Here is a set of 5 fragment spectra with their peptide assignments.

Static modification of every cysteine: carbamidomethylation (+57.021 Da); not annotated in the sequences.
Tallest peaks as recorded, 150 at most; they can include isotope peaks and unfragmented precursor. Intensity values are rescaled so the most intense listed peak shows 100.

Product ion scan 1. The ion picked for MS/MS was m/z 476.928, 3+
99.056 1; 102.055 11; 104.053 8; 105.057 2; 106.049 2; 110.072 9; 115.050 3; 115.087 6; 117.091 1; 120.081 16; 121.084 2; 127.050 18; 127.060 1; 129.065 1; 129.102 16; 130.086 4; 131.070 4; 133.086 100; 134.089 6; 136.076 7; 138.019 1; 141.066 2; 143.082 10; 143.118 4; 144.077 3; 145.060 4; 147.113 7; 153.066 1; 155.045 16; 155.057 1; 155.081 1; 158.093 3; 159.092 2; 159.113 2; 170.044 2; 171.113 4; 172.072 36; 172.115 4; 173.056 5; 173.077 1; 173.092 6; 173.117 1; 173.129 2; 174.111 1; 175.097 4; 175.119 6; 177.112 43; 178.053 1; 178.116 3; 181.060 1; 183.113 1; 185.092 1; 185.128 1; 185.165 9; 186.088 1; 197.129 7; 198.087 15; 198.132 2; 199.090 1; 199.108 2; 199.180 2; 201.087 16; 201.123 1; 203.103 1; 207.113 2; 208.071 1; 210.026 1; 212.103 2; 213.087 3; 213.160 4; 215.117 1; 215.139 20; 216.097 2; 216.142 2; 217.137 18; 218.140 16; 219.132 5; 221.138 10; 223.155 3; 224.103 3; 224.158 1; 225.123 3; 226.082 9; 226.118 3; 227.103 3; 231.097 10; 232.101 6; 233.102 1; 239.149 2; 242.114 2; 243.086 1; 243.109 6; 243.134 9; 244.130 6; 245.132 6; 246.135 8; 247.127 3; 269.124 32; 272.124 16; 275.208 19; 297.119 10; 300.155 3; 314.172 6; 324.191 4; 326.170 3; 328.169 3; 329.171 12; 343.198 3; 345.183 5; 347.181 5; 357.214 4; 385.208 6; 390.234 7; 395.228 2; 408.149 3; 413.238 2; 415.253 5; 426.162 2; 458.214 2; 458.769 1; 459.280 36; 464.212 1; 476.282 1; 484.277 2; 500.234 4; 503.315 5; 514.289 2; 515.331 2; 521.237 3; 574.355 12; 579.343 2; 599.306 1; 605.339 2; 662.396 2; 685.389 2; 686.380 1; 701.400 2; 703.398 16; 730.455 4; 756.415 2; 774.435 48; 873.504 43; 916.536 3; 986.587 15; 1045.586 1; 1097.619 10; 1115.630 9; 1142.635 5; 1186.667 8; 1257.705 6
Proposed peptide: GNAAEIVAEALDKK (0.99)
Backbone bonds with an ion: 13 of 13
Residues whose order the peaks leave open: none
Fragment matches: 102.055 Imm-E, 129.102 y1-H2O, 130.086 y1-NH3, 144.077 a2, 147.113 y1, 155.045 b2-NH3, 172.072 b2, 173.077 b2 isotope, 226.082 b3-NH3, 243.109 b3, 272.124 internal AAE, 275.208 y2, 297.119 b4-NH3, 300.155 internal VAE, 314.172 internal AEI, 343.198 y6-H2O^2, 357.214 internal LDK, 385.208 internal AAEI, 390.234 y3, 413.238 internal AEIV, 426.162 b5-NH3, 503.315 y4, 574.355 y5, 685.389 y6-H2O, 686.380 y13^2, 703.398 y6, 774.435 y7, 873.504 y8, 986.587 y9, 1097.619 y10-H2O, 1115.630 y10, 1186.667 y11, 1257.705 y12

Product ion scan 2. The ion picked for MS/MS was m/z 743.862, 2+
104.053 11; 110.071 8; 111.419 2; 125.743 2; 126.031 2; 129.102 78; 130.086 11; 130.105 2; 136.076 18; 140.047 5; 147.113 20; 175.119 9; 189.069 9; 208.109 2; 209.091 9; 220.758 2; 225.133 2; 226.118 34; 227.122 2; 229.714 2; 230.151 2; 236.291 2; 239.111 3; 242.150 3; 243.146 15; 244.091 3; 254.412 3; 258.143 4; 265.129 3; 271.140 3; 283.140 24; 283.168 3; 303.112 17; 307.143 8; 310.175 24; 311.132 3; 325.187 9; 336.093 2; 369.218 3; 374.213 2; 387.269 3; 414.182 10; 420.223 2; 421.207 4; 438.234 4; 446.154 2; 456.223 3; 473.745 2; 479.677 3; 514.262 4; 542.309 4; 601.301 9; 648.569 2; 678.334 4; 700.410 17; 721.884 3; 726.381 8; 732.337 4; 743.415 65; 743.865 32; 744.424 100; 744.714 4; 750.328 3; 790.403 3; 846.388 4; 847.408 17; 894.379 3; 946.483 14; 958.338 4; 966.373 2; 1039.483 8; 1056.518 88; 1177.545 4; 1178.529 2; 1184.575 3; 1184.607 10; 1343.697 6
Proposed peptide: MGNKPLNMYQYK (0.99)
Backbone bonds with an ion: 10 of 11
Residues whose order the peaks leave open: P5-L6
Fragment matches: 104.053 Imm-M, 129.102 y1-H2O, 130.086 y1-NH3, 130.105 y1-H2O isotope, 136.076 Imm-Y, 147.113 y1, 189.069 b2, 243.146 internal NK, 303.112 b3, 310.175 y2, 325.187 internal PLN, 414.182 b4-NH3, 420.223 y3-H2O, 421.207 y3-NH3, 438.234 y3, 601.301 y4, 678.334 y11^2, 732.337 y5, 743.865 p^2, 846.388 y6, 1039.483 y8-NH3, 1056.518 y8, 1177.545 b10, 1184.607 y9

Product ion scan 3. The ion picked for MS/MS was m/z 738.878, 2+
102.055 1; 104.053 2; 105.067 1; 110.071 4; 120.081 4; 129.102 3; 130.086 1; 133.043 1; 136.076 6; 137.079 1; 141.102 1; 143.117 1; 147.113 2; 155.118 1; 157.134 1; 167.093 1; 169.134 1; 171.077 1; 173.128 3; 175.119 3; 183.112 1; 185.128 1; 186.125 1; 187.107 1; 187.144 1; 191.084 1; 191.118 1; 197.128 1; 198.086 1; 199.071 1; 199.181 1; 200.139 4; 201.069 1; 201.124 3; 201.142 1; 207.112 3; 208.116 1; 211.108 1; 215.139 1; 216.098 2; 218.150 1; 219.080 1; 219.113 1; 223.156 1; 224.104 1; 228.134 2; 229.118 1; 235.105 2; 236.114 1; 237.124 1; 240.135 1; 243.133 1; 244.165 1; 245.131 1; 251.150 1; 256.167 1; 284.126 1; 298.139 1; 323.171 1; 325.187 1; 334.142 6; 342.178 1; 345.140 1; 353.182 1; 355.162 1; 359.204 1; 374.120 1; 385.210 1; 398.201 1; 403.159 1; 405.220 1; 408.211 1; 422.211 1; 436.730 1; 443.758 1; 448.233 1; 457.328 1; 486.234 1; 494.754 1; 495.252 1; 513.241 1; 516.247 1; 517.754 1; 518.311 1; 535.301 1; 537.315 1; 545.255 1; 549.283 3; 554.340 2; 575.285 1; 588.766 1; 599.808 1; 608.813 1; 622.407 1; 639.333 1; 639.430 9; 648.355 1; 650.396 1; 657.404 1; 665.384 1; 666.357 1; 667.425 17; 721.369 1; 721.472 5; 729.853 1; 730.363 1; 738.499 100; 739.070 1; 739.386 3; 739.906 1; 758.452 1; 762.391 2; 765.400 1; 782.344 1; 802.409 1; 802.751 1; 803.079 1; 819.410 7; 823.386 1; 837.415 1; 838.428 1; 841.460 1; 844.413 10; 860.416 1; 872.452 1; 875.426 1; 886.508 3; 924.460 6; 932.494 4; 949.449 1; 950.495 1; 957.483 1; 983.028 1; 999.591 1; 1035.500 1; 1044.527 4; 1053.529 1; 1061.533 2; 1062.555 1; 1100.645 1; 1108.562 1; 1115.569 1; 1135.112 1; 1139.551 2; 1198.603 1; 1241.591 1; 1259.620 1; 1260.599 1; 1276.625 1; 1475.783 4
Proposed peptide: SLSQELGNVTICR (0.99)
Backbone bonds with an ion: 9 of 12
Residues whose order the peaks leave open: S1-L2, S3-Q4, I11-C12
Fragment matches: 102.055 Imm-E, 133.043 Imm-C(cam), 173.128 a2, 175.119 y1, 183.112 b2-H2O, 201.124 b2, 398.201 b4-H2O, 448.233 y3, 545.255 b5, 549.283 y4, 648.355 y5, 730.363 p-NH3^2, 762.391 y6, 819.410 y7, 932.494 y8, 1061.533 y9, 1276.625 y11

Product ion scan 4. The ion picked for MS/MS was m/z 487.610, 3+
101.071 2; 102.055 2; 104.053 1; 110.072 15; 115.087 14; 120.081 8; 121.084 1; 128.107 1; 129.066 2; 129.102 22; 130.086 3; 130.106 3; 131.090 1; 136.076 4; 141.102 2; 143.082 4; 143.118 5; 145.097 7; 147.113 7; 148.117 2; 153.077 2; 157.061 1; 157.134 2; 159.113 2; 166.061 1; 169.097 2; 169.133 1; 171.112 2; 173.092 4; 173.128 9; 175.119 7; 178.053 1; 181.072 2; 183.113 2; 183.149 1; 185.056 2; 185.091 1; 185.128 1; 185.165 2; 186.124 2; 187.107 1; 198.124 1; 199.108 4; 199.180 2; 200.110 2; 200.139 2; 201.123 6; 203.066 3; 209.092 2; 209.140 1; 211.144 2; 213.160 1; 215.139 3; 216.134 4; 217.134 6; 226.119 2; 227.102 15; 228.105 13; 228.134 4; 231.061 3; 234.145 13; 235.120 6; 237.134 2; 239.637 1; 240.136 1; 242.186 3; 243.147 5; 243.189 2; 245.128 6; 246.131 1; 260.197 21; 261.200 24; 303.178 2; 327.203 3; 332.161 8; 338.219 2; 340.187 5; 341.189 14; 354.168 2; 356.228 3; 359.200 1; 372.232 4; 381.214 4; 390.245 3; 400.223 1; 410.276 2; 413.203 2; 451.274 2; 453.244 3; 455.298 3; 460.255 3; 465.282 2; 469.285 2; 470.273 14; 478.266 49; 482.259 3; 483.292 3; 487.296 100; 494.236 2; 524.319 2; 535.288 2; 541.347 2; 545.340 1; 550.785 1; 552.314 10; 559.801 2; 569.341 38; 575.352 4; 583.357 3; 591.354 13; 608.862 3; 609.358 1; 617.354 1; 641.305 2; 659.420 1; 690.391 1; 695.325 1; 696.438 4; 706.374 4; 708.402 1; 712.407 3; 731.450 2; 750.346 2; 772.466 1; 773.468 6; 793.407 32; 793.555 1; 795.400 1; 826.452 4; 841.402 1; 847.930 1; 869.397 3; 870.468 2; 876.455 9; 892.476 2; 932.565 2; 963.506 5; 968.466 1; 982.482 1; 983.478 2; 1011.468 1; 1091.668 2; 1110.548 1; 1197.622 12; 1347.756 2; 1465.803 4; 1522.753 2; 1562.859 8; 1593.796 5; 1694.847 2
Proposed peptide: NKLNVVSDIPFSK (0.99)
Backbone bonds with an ion: 11 of 12
Residues whose order the peaks leave open: N1-K2
Fragment matches: 120.081 Imm-F, 121.084 Imm-F isotope, 129.102 y1-H2O, 130.086 y1-NH3, 130.106 y1-H2O isotope, 131.090 y1-NH3 isotope, 147.113 y1, 148.117 y1 isotope, 216.134 y2-H2O, 226.119 b2-NH3, 234.145 y2, 239.637 y4^2, 243.147 b2, 327.203 internal LNV, 332.161 internal PFS, 338.219 b3-H2O, 356.228 b3, 381.214 y3, 413.203 internal SDIP, 453.244 b4-NH3, 455.298 internal KLNV, 460.255 y4-H2O, 470.273 b4, 478.266 y4, 541.347 a5, 552.314 b5-NH3, 569.341 b5, 591.354 y5, 706.374 y6, 793.407 y7, 870.468 b8, 892.476 y8

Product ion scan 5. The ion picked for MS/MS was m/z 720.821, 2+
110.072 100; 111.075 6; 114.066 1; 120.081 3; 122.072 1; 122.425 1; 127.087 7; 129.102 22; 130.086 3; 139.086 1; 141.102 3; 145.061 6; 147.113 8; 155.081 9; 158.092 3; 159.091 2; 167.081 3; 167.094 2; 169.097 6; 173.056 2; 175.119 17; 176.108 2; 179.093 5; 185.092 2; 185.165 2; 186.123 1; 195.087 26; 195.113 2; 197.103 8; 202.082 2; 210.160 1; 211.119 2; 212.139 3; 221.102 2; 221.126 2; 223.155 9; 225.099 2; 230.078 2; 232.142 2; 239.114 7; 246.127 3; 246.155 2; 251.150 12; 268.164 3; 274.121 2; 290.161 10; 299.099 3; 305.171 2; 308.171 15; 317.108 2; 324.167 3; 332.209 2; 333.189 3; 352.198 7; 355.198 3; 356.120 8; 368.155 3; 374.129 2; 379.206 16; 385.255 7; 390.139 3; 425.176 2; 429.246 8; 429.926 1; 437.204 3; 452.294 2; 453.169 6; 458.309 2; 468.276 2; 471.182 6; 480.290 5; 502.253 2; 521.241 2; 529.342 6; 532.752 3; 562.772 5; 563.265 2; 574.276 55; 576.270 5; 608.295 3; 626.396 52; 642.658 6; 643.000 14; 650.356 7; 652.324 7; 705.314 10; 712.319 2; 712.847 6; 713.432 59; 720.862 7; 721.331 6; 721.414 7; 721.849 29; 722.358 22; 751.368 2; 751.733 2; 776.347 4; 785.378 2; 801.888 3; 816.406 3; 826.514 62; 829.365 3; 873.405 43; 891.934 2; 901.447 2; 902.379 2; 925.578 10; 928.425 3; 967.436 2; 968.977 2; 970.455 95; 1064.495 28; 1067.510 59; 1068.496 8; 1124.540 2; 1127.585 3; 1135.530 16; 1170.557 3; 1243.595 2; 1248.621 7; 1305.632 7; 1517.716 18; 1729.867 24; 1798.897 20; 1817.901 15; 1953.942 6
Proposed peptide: SGGDGPPPAMPGGMGR (0.99)
Backbone bonds with an ion: 11 of 15
Residues whose order the peaks leave open: S1-G2, P11-M14
Fragment matches: 145.061 b2, 158.092 y1-NH3, 175.119 y1, 202.082 b3, 230.078 internal GGD, 232.142 y2, 299.099 b4-H2O, 317.108 b4, 356.120 b5-H2O, 374.129 b5, 437.204 y9^2, 453.169 b6-H2O, 471.182 b6, 562.772 y12^2, 574.276 y6, 705.314 y7, 776.347 y8, 873.405 y9, 970.455 y10, 1067.510 y11, 1124.540 y12

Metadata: Sample origin: Nematostella vectensis. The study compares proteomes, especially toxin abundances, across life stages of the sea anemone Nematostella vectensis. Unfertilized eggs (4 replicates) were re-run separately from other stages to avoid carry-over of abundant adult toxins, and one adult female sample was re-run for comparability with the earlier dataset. The digesting enzyme was trypsin. Data were collected on Q Exactive. Note that fragments of known charge are reported as if singly charged.